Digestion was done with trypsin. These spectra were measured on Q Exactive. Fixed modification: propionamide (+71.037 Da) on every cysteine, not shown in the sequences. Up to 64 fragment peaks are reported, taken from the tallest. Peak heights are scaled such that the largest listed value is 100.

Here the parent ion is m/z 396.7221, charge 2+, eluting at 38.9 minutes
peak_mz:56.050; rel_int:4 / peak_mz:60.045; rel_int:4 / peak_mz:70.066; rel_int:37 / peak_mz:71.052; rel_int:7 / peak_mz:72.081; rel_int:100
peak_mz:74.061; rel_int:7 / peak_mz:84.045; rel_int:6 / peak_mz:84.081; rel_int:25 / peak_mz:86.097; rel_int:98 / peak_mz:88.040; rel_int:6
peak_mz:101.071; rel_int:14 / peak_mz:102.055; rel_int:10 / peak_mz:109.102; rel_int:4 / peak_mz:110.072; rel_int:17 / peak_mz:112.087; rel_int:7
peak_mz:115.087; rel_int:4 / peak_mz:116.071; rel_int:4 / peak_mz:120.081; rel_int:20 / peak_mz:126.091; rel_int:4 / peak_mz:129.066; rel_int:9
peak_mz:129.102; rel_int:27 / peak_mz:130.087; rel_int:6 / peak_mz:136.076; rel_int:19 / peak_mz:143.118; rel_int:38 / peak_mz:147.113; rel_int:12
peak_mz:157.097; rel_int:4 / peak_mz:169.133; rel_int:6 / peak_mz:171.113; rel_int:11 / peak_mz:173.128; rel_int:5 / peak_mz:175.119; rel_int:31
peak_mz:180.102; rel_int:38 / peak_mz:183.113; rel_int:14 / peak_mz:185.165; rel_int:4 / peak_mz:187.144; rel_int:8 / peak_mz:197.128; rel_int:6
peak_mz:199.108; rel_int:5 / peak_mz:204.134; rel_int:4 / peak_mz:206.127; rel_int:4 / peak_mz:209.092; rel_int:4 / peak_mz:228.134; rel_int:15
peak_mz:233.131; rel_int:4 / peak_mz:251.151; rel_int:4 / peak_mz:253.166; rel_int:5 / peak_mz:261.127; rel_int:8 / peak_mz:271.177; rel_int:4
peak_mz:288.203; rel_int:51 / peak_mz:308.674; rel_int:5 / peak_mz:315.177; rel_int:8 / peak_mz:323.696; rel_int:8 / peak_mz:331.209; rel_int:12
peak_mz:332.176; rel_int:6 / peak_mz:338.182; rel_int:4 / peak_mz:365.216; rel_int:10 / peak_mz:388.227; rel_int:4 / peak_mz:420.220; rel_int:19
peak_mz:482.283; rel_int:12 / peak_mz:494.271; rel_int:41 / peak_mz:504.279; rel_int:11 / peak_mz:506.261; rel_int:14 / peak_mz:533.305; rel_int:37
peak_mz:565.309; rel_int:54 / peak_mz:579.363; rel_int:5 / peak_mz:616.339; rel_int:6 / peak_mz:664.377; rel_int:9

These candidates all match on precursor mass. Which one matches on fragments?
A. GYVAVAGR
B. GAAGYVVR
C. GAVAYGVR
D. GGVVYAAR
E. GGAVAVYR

Option C. Matched b and y ions per candidate: 1 for A, 3 for B, 7 for C, 1 for D and 2 for E.

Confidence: 0.98
Peak labels: 72.081 Imm-V, 101.071 a2, 112.087 Imm-R-NH3, 129.066 b2, 136.076 Imm-Y, 175.119 y1, 228.134 b3, 331.209 y3, 494.271 y4, 565.309 y5, 664.377 y6